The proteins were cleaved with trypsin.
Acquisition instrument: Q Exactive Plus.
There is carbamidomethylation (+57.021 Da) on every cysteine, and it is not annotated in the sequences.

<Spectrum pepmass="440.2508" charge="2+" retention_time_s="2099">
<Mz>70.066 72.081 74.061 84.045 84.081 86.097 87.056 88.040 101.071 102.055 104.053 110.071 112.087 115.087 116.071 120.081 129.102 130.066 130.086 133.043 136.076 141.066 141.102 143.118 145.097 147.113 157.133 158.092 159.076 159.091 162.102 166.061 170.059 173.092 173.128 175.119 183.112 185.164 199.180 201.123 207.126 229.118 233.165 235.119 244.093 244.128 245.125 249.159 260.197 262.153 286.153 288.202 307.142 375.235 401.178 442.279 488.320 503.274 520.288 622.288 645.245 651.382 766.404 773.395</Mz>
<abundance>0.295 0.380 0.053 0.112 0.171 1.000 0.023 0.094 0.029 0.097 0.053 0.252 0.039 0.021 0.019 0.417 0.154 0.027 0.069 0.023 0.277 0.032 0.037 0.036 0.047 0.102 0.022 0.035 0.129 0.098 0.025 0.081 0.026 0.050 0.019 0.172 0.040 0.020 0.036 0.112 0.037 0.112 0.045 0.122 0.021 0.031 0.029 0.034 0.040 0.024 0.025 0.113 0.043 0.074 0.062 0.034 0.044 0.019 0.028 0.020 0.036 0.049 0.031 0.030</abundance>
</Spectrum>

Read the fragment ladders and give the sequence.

The precursor ion at m/z 440.2508 carries charge 2+, so its neutral mass is 878.487 Da.

From the C-terminus, the y series, with water plus one proton (19.018) as its origin:
y1 175.119: +156.101 = R
y2 262.153: +87.034 = S
y3 375.235: +113.082 = L/I
y4 488.320: +113.085 = L/I
y5 651.382: +163.062 = Y
y6 766.404: +115.022 = D
How far from the last y ion to MH+? 113.09 = L/I

The spectrum matches LDYIISR, whose calculated mass is 878.486 Da. Note that the steps do not separate L from I.

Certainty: firm, 99%
Fragment annotation: {"86.097": "imm. L/I", "136.076": "imm. Y", "175.119": "y1", "229.118": "b2", "201.123": "a2", "88.040": "imm. D", "375.235": "y3", "651.382": "y5", "488.320": "y4", "112.087": "imm. R-NH3", "158.092": "y1-NH3", "766.404": "y6", "245.125": "y2-NH3", "262.153": "y2"}